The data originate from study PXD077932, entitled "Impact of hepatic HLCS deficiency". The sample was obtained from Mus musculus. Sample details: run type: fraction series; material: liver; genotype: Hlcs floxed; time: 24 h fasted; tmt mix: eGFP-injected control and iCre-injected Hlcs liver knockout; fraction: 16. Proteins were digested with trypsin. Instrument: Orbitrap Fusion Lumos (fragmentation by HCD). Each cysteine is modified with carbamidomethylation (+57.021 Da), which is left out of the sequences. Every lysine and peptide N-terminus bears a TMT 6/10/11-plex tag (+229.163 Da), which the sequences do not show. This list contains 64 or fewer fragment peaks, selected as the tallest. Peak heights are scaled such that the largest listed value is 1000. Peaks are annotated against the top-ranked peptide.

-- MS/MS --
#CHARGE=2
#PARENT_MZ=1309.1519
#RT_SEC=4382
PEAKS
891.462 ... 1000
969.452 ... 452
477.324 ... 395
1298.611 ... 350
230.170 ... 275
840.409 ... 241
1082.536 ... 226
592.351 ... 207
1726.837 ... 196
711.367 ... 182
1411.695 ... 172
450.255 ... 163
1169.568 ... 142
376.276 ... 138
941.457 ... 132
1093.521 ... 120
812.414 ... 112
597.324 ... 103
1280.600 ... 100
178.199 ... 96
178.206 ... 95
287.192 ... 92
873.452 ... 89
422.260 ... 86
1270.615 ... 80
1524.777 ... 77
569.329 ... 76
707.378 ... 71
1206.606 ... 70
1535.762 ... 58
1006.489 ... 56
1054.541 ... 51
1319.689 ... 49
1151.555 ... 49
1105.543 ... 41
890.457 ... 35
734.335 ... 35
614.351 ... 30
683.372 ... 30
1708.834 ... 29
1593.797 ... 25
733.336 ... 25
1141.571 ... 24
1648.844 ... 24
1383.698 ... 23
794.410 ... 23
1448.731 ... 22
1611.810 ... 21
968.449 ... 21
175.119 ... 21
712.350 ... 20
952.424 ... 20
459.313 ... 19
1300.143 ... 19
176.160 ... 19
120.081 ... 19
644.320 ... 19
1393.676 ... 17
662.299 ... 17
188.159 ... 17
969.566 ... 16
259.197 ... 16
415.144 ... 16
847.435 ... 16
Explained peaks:
- y1, 376.276
- y2, 477.324
- y3, 592.351
- y4, 707.378
- y5, 794.410
- y6, 891.462
- y7, 1006.489
- y8, 1093.521
- y9, 1206.606
- y10, 1319.689
- y11, 1448.731
- y12, 1535.762
- y13, 1648.844
- b1, 287.192
- b2, 450.255
- b3, 597.324
- b4, 711.367
- b5, 840.409
- b6, 969.452
- b7, 1082.536
- b8, 1169.568
- b9, 1298.611
- b10, 1411.695
- b11, 1524.777
- b12, 1611.810
- b13, 1726.837
- y2-H2O, 459.313
- y6-H2O, 873.452
- b6-NH3, 952.424
- b8-H2O, 1151.555
- b9-H2O, 1280.600
- b10-H2O, 1393.676
- b12-H2O, 1593.797
- b13-H2O, 1708.834
- a1, 259.197
- a2, 422.260
- a3, 569.329
- a4, 683.372
- a5, 812.414
- a6, 941.457
- a7, 1054.541
- a8, 1141.571
- a9, 1270.615
- a10, 1383.698
- precursor-H2O 2+, 1300.143
- int. DPSD, 415.144
- F immonium, 120.081
- whole tag, 230.170
Peptide call: GYFNEELSEILSDPSDDTK (prob. 0.99)
Elemental formula: C109[13C]8H179N23[15N]2O42
Monoisotopic mass: 2616.2849 Da
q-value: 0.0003
Protein: Desmoplakin (Dsp, E9Q557)
Species: Mus musculus
Residues whose order the peaks leave open: none